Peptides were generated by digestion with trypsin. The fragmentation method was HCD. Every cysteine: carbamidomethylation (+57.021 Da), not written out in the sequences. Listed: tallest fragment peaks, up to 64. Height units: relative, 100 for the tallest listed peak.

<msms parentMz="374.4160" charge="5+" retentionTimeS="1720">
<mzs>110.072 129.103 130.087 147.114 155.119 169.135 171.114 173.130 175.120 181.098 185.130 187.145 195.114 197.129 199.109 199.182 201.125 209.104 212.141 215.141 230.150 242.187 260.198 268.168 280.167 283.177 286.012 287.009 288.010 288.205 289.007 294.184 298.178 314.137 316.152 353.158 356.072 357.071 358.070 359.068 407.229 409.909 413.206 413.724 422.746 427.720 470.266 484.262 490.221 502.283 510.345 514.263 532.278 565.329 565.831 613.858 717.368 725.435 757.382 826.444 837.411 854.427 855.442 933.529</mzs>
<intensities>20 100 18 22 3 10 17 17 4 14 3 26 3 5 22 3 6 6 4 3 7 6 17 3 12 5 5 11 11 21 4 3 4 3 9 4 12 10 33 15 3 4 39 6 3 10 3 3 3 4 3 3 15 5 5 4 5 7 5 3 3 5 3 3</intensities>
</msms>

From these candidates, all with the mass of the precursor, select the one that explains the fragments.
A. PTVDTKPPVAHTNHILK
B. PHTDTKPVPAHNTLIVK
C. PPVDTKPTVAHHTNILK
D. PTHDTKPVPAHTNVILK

Option: A; peptide: PTVDTKPPVAHTNHILK. Looking at matched b and y ions, we get 11 for A, 1 for B, 7 for C and 4 for D.

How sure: 0.99
Labelled peaks: Imm-H at 110.072; y1-H2O at 129.103; y1-NH3 at 130.087; y1 at 147.114; a2 at 171.114; b2-H2O at 181.098; y3(2+) at 187.145; b2 at 199.109; y2-H2O at 242.187; y2 at 260.198; PVA internal at 268.168; b3-H2O at 280.167; PPV internal at 294.184; b3 at 298.178; TVD internal at 316.152; HTN internal at 353.158; b4 at 413.206; y7-H2O(2+) at 422.746; HTNH internal at 490.221; PPVAH internal at 502.283; y4 at 510.345; y10(2+) at 565.329; y10(2+) iso1 at 565.831; y11(2+) at 613.858; y6 at 725.435; y8 at 933.529